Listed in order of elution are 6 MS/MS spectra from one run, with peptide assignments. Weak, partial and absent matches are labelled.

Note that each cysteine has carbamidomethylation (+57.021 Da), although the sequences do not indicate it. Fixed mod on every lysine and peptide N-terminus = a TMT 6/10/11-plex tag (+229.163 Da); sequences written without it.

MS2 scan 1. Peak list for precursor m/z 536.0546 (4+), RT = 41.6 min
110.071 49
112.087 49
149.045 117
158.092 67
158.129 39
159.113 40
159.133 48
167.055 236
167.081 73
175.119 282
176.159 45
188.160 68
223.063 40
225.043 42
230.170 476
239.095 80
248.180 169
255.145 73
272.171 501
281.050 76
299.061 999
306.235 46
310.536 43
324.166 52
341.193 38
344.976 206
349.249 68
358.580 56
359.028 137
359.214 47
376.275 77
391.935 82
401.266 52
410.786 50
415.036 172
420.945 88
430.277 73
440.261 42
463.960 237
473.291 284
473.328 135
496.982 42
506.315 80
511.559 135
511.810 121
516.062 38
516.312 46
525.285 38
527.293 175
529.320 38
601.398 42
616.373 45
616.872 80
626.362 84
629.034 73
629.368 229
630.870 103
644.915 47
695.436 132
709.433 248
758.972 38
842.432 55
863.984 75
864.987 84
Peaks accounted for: imm(R-NH3) (112.09), y1-NH3 (158.09), y1 (175.12), cleaved tag (230.17), y2-NH3 (255.15), y2 (272.17), y3-H3PO4 (341.19), b3(3+) (358.58), b4(3+) (401.27), b5(3+) (430.28), y4-H3PO4 (440.26), b6(3+) (473.29), b7(3+) (506.32), precursor-H3PO4(4+) (511.56), precursor-H3PO4(4+)+i (511.81), y5-H3PO4 (527.29), b4(2+) (601.40), y6-H3PO4 (626.36), b5(2+) (644.92), b6(2+) (709.43), b7(2+) (758.97), y8-H3PO4 (842.43)
Sequences that fit:
1) KKEQSEVSVS[+79.9663]PR (0.98)
Mass error: +1.5 ppm; Backbone bonds with an ion: 7 of 11

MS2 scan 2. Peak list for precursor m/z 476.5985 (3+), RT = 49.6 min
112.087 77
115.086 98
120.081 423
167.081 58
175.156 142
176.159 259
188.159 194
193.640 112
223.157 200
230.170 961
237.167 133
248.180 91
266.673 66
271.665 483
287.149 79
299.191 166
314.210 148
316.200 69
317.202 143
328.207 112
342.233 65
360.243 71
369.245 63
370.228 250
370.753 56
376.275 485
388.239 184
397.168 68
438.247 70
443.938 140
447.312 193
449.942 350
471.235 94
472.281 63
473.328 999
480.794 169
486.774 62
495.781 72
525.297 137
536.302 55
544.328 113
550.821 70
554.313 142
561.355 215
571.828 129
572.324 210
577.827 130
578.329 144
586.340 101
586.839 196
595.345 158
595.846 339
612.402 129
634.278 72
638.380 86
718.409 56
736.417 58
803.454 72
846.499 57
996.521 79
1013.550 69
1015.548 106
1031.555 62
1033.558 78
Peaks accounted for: imm(R-NH3) (112.09), imm(F) (120.08), cleaved tag (230.17), y2(2+) (237.17), b2-H3PO4 (370.23), y1 (376.28), b1 (397.17), precursor-H3PO4(3+) (443.94), y6-NH3(2+) (472.28), y2 (473.33), y6(2+) (480.79), b4-H3PO4 (554.31), y3-NH3 (612.40), b4-H2O (634.28), y5-NH3 (846.50)
Sequences that fit:
1) S[+79.9663]APSFRPK (0.80)
2) SAPS[+79.9663]FRPK (0.20)

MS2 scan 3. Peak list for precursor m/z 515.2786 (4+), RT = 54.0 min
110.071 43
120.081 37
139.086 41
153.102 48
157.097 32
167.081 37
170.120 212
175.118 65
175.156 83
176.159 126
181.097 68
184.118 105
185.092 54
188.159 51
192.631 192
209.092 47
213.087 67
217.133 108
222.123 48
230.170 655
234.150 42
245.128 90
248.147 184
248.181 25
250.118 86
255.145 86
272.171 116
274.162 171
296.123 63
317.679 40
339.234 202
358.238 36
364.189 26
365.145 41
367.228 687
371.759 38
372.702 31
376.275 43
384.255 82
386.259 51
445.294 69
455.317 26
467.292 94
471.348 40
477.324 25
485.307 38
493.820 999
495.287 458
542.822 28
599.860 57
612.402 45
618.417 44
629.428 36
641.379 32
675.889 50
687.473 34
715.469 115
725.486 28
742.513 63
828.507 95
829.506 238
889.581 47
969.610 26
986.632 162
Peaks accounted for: imm(H) (110.07), imm(F) (120.08), internal PS-CO (157.10), internal PS-H2O (167.08), y1 (175.12), b1(2+) (184.12), internal PS (185.09), internal PD (213.09), internal PF-CO (217.13), cleaved tag (230.17), internal PF (245.13), b2(2+) (248.15), y2-NH3 (255.15), y2 (272.17), a1 (339.23), b1 (367.23), y4(2+) (371.76), y5(2+) (445.29), internal KP (455.32), a2 (467.29), internal LK (471.35), y6-NH3(2+) (485.31), y6(2+) (493.82), b2 (495.29), y7-NH3(2+) (542.82), y8(2+) (599.86), y3-NH3 (612.40), internal FLK (618.42), y3 (629.43), y9-H3PO4(2+) (641.38), internal PFLK (715.47), y4-NH3 (725.49), y4 (742.51), y5 (889.58), y6-NH3 (969.61), y6 (986.63)
Sequences that fit:
1) HQPST[+79.9663]PDPFLKPR (0.95)
2) HQPS[+79.9663]TPDPFLKPR (0.05)
Mass error: -0.6 ppm; Backbone bonds with an ion: 9 of 12

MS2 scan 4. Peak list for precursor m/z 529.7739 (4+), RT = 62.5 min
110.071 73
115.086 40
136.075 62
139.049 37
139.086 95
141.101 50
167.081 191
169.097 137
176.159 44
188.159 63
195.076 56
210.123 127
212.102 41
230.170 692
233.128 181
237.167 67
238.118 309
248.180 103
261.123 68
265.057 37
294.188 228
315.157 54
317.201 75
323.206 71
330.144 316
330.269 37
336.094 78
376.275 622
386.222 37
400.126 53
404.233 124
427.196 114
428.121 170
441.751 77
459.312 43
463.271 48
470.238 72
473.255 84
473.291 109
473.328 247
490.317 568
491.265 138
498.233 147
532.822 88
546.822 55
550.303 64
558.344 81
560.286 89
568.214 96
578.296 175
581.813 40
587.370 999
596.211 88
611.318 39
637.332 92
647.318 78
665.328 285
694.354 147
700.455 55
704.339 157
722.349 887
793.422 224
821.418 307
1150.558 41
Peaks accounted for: imm(Y) (136.08), internal PA-CO (141.10), internal PA (169.10), internal PN (212.10), cleaved tag (230.17), internal PY-CO (233.13), internal PY (261.12), internal S[+79.9663]P (265.06), y3(2+) (294.19), b1 (317.20), internal S[+79.9663]PA (336.09), y1 (376.28), b2-H2O (386.22), b2 (404.23), internal PYS[+79.9663] (428.12), a3 (463.27), b3-H2O (473.26), y2-NH3 (473.29), y2 (490.32), b3 (491.27), a4 (550.30), b4-H2O (560.29), b4 (578.30), y3 (587.37), internal PYS[+79.9663]PA (596.21), a5 (637.33), b5-H2O (647.32), b5 (665.33), a6 (694.35), y4 (700.46), b6-H2O (704.34), b6 (722.35), a7 (793.42), b7 (821.42), b10-H3PO4 (1150.56)
Sequences that fit:
1) SSSSSGVPYS[+79.9663]PAIPNK (0.98)
Mass error: +0.5 ppm; Backbone bonds with an ion: 11 of 15

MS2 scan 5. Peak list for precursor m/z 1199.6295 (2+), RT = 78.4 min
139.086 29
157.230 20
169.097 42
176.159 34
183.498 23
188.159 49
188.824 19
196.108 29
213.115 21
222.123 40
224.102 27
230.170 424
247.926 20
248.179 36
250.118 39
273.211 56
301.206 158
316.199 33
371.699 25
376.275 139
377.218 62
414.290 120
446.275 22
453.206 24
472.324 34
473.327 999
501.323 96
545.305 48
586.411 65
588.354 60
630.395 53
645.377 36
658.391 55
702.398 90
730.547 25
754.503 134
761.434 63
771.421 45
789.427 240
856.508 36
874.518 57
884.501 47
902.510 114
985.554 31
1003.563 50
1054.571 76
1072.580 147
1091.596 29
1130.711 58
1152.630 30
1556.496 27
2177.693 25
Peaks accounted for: internal PA (169.10), cleaved tag (230.17), a1 (273.21), b1 (301.21), y1 (376.28), b2 (414.29), y2 (473.33), b3 (501.32), y3 (586.41), b4 (588.35), b5 (645.38), b6 (702.40), y5 (754.50), a7 (761.43), b7-H2O (771.42), b7 (789.43), a8 (874.52), b8-H2O (884.50), b8 (902.51), b9-H2O (985.55), b9 (1003.56), b10-H3PO4 (1072.58), y9-H3PO4 (1130.71)
Sequences that fit:
1) ALSSGGSITS[+79.9663]PPLS[+79.9663]PALPK (0.98)
Mass error: +3.4 ppm; Backbone bonds with an ion: 13 of 18

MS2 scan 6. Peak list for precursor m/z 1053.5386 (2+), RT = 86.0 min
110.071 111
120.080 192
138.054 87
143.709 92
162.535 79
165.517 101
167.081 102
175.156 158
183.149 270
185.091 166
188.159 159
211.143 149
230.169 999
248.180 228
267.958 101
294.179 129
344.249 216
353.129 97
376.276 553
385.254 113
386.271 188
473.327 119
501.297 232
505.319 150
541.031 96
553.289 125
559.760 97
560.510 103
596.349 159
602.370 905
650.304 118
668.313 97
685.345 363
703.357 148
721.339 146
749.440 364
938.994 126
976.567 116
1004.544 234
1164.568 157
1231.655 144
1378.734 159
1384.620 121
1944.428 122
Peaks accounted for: imm(F) (120.08), cleaved tag (230.17), y1 (376.28), b1 (386.27), b2 (501.30), y2 (505.32), y3 (602.37), b4-H2O (685.35), b4 (703.36), y4 (749.44), y6 (976.57), precursor-H3PO4(2+) (1004.54)
Sequences that fit:
1) RDSDS[+79.9663]FLNIFPEK (0.90)
2) RDS[+79.9663]DSFLNIFPEK (0.05)
Mass error: +1.2 ppm; Backbone bonds with an ion: 8 of 12

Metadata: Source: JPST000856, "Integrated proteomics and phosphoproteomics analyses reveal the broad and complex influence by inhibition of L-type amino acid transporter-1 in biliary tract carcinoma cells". Material from Homo sapiens was analysed. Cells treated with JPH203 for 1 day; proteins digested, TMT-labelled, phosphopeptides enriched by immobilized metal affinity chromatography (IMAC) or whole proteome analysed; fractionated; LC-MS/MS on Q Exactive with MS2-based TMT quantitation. Sample details: strain: KKU-213; material: biliary tract cancer cells; extract: IMAC phosphopeptide enrichment. Digestion: trypsin. The peptides were measured on Q Exactive.